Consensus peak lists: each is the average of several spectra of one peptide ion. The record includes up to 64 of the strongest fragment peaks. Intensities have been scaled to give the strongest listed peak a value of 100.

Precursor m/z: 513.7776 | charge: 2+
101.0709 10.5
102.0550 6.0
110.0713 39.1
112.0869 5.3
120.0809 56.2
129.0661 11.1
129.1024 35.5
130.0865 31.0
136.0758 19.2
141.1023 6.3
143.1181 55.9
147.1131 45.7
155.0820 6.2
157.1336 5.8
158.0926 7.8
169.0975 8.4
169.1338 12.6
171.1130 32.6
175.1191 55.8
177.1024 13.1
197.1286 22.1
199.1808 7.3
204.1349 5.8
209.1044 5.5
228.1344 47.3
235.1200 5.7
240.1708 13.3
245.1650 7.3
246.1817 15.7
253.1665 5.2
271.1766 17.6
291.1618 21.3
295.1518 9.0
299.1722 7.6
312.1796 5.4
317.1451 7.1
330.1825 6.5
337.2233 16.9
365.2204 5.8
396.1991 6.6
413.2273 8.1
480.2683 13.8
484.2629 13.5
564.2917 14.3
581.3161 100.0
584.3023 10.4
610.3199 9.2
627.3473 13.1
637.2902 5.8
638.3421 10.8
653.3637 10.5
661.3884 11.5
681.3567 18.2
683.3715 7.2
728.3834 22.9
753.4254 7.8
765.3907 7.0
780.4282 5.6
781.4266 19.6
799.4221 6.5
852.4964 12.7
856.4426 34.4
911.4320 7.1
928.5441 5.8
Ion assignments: y5 = 581.3161, imm(F) = 120.0809, a2 = 143.1181, y1 = 175.1191, b3 = 228.1344, imm(H) = 110.0713, y8 = 856.4426, b2 = 171.1130, y6 = 728.3834, y5++ = 291.1618, a4 = 271.1766, y5-NH3 = 564.2917, y4 = 484.2629, internal GA = 129.0661, internal GA-CO = 101.0709, y2-NH3 = 295.1518, internal PA = 169.0975, y3 = 413.2273, y1-NH3 = 158.0926, b4 = 299.1722, y3-NH3 = 396.1991, y7 = 799.4221, internal PA-CO = 141.1023, y2 = 312.1796, imm(R-NH3) = 112.0869
Proposed peptide: GLGAFPATHR
Probability: 0.99
Bonds covered: 8 of 9 | From protein: Acetolactate synthase isozyme 3 large subunit (ilvI, P00893) | Organism: Escherichia coli

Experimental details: The sample was obtained from Escherichia coli. Fragmentation | HCD.